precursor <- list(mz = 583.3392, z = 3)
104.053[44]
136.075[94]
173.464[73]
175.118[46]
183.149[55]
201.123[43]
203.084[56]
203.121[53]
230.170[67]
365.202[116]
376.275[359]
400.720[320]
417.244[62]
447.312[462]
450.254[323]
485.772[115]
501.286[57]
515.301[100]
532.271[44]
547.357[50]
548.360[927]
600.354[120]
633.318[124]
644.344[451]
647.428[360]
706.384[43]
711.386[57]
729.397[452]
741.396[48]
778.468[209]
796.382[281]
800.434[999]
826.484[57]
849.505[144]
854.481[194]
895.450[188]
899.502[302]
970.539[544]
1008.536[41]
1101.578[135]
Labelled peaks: {"104.05": "imm. M", "201.12": "int. VT", "203.08": "int. AM", "230.17": "tag ion", "376.28": "y1", "447.31": "y2", "501.29": "b3", "548.36": "y3", "600.35": "b4", "647.43": "y4", "711.39": "b5-H2O", "729.40": "b5", "778.47": "y5", "800.43": "b6", "849.51": "y6", "899.50": "b7", "970.54": "b8", "1101.58": "b9"}
Peptide call: (tmt)-VDGVEAVAMVTAK(tmt)
Confidence: 0.99
Mods: a TMT 6/10/11-plex tag on the N-terminus and a TMT 6/10/11-plex tag on K13
Error: +0.1 ppm
From protein: Serine-type endopeptidase-like protein (CTHT_0039850, G0S8P3)
Position in protein: 439-451
Residues the ladder does not order: V1-G3
Further peaks fit a co-eluting peptide: (tmt)-DGLEPLVYTDIER (3+, m/z 583.65): y1 175.12, y3 417.24, b3 515.30, y4 532.27, y5 633.32, b4 644.34, b5 741.40, y6 796.38, b6 854.48, y7 895.45, y8 1008.54

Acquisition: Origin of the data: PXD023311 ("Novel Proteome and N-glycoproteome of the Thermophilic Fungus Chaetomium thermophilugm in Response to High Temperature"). The material is from Thermochaetoides thermophila. Experimental condition: strain: CGMCC 3.17990; material: mycelium; medium: CCM medium; time: 3 days growth; temperature: 30, 50 and 55 °C mixed in one TMT set; fraction: 4. enzyme=trypsin. MS instrument: Q Exactive Plus | fragmentation: HCD.